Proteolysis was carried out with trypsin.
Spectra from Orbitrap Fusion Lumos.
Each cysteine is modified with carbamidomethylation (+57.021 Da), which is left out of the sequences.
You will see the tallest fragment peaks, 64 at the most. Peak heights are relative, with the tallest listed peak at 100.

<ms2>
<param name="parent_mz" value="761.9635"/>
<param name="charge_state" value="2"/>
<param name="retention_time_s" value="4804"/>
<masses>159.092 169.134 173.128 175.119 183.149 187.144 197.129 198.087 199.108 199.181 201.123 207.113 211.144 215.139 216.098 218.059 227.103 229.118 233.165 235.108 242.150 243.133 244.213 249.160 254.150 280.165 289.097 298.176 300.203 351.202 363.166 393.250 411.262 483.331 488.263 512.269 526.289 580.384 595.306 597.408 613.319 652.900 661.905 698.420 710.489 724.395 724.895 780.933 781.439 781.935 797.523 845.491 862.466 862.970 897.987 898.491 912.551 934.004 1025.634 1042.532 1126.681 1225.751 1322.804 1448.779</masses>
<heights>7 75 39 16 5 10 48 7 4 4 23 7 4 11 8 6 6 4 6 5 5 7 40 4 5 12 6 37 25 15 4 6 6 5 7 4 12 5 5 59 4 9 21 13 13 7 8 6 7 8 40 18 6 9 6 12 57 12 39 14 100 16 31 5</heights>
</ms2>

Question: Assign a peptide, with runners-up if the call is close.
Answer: TVPVTLDSIPIIVR [0.99]

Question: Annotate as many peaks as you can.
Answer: 175.119 -> y1; 597.408 -> y5; 710.489 -> y6; 797.523 -> y7; 912.551 -> y8; 1025.634 -> y9; 1126.681 -> y10; 1225.751 -> y11; 1322.804 -> y12; 661.905 -> y12^2; 201.123 -> b2; 298.176 -> b3; 483.331 -> y4-NH3; 580.384 -> y5-NH3; 652.900 -> y12-H2O^2; 280.165 -> b3-H2O; 173.128 -> a2; 169.134 -> int. VP-CO; 183.149 -> int. IP-CO; 187.144 -> int. TL-CO; 197.129 -> int. VP; 211.144 -> int. IP; 215.139 -> int. TL; 229.118 -> int. LD; 411.262 -> int. PVTL; 526.289 -> int. PVTLD; 613.319 -> int. PVTLDS

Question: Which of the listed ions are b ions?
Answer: b2 and b3.

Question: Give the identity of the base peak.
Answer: m/z 1126.681 is labelled y10, which refers to the last 10 residues (TLDSIPIIVR), charge 1+.